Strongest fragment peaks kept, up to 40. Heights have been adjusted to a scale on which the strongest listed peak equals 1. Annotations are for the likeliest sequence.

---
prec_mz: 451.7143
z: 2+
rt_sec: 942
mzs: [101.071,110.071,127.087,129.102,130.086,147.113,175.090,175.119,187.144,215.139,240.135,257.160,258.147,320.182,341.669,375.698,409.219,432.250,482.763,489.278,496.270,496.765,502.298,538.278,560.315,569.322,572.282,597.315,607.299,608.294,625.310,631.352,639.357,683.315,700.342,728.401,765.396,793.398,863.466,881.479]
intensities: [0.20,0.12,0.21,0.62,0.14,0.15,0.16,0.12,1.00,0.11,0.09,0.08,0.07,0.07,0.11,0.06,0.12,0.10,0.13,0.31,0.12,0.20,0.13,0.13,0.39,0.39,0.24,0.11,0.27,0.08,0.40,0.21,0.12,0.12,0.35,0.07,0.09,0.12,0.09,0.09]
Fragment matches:
* 175.12 = y1
* 409.22 = y3
* 572.28 = y4
* 700.34 = y5
* 683.32 = y5-NH3
* 175.09 = a2
* 101.07 = imm Q
Call: AMQYAYR
Posterior probability: 0.90
Modifications: none | Chemical formula: C40H59N11O11S | Theoretical neutral mass: 901.4116 Da | Precursor mass error: +2.7 ppm | Protein match: Large ribosomal subunit protein bL20 (rplT, F0RHF5) | Neutral mass: 901.414 Da | Order not fixed by the main ion series: A1-M2, A5-Y6
Further peaks fit a co-eluting peptide: RFYASPAAGSAVR [z=3] - y5 489.28, b4 538.28, y6 560.32, b5 625.31, y7 631.35, y8 728.40, b7 793.40

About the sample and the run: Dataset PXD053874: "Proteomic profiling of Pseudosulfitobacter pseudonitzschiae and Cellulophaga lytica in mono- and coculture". The study's record names Cellulophaga lytica and Pseudosulfitobacter pseudonitzschiae. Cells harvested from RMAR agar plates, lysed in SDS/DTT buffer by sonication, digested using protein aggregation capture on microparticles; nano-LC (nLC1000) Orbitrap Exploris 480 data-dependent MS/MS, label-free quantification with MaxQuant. Sample details: material: cells from agar colonies; medium: RMAR agar (1.2% agar). Digestion enzyme: trypsin. MS/MS on Orbitrap Exploris 480, fragmentation by HCD.